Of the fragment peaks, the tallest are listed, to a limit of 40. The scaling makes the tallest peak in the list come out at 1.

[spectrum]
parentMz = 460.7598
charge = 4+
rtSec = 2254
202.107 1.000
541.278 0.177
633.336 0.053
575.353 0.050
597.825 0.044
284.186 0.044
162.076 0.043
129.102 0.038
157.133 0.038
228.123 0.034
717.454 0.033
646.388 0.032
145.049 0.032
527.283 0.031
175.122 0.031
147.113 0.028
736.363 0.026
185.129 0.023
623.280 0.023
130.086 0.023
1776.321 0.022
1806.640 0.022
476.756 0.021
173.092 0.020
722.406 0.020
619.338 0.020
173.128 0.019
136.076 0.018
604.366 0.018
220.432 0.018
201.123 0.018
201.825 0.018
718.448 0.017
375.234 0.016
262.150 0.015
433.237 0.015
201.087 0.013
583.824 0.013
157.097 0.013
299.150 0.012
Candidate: RRPLNNNSEIALSLSR, almost certain
Modifications: none
Elemental formula: C76H134N28O25
Precursor error: +1.4 ppm
Intensity explained: 21%
Backbone bonds with an ion: 8 of 15
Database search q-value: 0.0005
Measured neutral mass: 1839.010 Da
Order not shown by the fragments: R1-N7, L12-S13
Identified fragments:
y1	175.122
y2	262.150
y3	375.234
y5	575.353
y6	646.388
b7 2+	433.237
b8 2+	476.756
b9 2+	541.278
b10 2+	597.825
b11 2+	633.336

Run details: Taxon: Homo sapiens. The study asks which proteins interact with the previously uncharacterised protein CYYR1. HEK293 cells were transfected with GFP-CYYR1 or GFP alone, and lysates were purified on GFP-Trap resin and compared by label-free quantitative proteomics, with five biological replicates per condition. Conditions of this sample: strain: HEK293; material: cell lysate; extract: GFP-Trap affinity pull-down. Proteins were cut into peptides with trypsin. The instrument was Q Exactive HF-X, and the fragmentation method was HCD.